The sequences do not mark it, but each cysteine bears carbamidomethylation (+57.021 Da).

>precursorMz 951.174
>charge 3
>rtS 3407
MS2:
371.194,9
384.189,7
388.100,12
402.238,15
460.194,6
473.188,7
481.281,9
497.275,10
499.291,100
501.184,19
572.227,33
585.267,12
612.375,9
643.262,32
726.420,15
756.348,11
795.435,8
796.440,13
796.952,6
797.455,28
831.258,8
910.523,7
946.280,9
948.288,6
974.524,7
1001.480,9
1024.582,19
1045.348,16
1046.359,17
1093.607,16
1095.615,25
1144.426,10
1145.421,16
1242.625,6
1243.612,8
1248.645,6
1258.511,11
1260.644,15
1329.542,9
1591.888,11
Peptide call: SGSQGSVMATLQLPATNLANLANLPPGTK
Confidence: 0.90
Theoretical neutral mass: 2850.4909 Da; Matched intensity: 54%; Protein: YEATS domain-containing protein 2 (YEATS2, Q9ULM3); Protein positions: 730-758; Measured neutral mass: 2850.500 Da; Stretches of unproven order: S1-L13, P14-L18, P26-K29
Interpreted peaks: 402.238 y4, 499.291 y5, 612.375 y6, 726.420 y7, 797.455 y8, 910.523 y9, 1024.582 y10, 1095.615 y11, 1591.888 y16, 796.440 y16++, 1260.644 b13, 481.281 y5-H2O, 585.267 b7-H2O, 1001.480 b11-H2O, 1242.625 b13-H2O, 1243.612 b13-NH3, 384.189 internal-PATN, 497.275 internal-PATNL

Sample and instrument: Organism of origin: Homo sapiens. Digestion: trypsin. MS2 fragmentation method: HCD.